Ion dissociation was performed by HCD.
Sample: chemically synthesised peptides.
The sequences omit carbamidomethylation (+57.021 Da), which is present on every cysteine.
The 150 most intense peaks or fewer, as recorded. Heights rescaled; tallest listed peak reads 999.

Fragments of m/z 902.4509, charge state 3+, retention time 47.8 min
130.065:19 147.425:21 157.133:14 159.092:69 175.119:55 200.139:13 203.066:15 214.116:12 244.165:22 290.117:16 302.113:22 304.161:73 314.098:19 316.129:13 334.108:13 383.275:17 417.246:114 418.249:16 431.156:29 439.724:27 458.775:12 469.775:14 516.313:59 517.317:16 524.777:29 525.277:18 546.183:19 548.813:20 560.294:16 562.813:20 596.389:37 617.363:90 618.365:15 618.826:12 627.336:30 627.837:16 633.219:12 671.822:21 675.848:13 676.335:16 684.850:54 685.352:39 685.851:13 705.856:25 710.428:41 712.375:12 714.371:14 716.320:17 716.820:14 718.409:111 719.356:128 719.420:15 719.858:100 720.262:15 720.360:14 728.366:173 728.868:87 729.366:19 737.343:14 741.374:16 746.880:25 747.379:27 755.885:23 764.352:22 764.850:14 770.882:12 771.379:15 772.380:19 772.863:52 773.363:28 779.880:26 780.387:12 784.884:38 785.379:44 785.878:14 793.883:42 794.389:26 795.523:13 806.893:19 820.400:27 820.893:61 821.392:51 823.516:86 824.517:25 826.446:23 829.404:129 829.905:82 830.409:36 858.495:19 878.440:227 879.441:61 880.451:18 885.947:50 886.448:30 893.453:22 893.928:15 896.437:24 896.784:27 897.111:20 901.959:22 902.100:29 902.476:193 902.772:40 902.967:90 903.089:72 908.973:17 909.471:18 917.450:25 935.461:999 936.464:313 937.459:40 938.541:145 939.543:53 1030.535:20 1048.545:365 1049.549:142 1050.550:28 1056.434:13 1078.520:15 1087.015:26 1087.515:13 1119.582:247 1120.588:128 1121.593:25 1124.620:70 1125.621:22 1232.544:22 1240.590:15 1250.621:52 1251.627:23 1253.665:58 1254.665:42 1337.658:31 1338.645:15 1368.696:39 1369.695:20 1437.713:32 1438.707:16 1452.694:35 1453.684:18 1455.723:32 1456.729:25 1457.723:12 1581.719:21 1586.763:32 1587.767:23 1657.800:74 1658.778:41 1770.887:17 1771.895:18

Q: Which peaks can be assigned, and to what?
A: y1 +R (175.12), y2 +E (304.16), y3 +I (417.25), y4 +V (516.31), y5 +T (617.36), y6 +T (718.41), y7 +C (878.44), y7^2 (439.72), y8 +G (935.46), y9 +L (1048.55), y9^2 (524.78), y10 +A (1119.58), y10^2 (560.29), y11 +M (1250.62), y12 +S (1337.66), y13 +D (1452.69), y14 +E (1581.72), b3 +LIR (383.28), b5 +NV (596.39), b6 +N (710.43), b7 +L (823.52), b8 +D (938.54), b8^2 (469.78), b9 +W (1124.62), b9^2 (562.81), b10 +E (1253.67), b10^2 (627.34), b11 +D (1368.70), b11^2 (684.85), b12 +S (1455.72), b12^2 (728.37), b13 +M (1586.76), b13^2 (793.88), b14 +A (1657.80), b14^2 (829.40), b15 +L (1770.89), b15^2 (885.95), y8-H2O (917.45), y9-H2O (1030.54), b10-NH3^2 (618.83), b11-H2O^2 (675.85), b11-NH3^2 (676.34), b12-H2O (1437.71), b12-H2O^2 (719.36), b13-H2O^2 (784.88), b13-NH3^2 (785.38), b14-H2O^2 (820.40), b14-NH3^2 (820.89), b19-NH3^2 (1087.02), a7 (795.52), p-NH3^3 (896.78), internal-DS (203.07), internal-NV (214.12), internal-SMA (290.12), internal-DW (302.11), internal-WE (316.13), internal-DSM (334.11), internal-DWE (431.16), internal-DWED (546.18), imm(W) (159.09), y3 isotope (418.25), y4 isotope (517.32), y9^2 isotope (525.28), y5 isotope (618.37), b10^2 isotope (627.84), b11^2 isotope (685.35), b11^2 2nd isotope (685.85), b12-H2O^2 isotope (719.86), b12-H2O^2 2nd isotope (720.36), b12^2 isotope (728.87), b12^2 2nd isotope (729.37), b13-NH3^2 isotope (785.88), b13^2 isotope (794.39), b14-NH3^2 isotope (821.39), b7 isotope (824.52), b14^2 isotope (829.91), b14^2 2nd isotope (830.41), y7 isotope (879.44), y7 2nd isotope (880.45), b15^2 isotope (886.45), p-NH3^3 isotope (897.11), y8 isotope (936.46), b8 isotope (939.54), y9 isotope (1049.55), y9 2nd isotope (1050.55), b19-NH3^2 isotope (1087.52), y10 isotope (1120.59), y10 2nd isotope (1121.59), b9 isotope (1125.62), y11 isotope (1251.63), b10 isotope (1254.67), b11 isotope (1369.70), b12-H2O isotope (1438.71), b12 isotope (1456.73), b12 2nd isotope (1457.72), b13 isotope (1587.77), b15 isotope (1771.90)

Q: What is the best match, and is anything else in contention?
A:
1) LIRNVNLDWEDSMALGCTTVIER	very high

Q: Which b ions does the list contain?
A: b3, b5, b6, b7, b8, b9, b10, b11, b12, b13, b14 and b15.

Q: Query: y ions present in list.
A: y1, y2, y3, y4, y5, y6, y7, y8, y9, y10, y11, y12, y13 and y14.

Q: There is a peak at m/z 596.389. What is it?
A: Identity of m/z 596.389: b5 - the first 5 residues (LIRNV), charge 1+.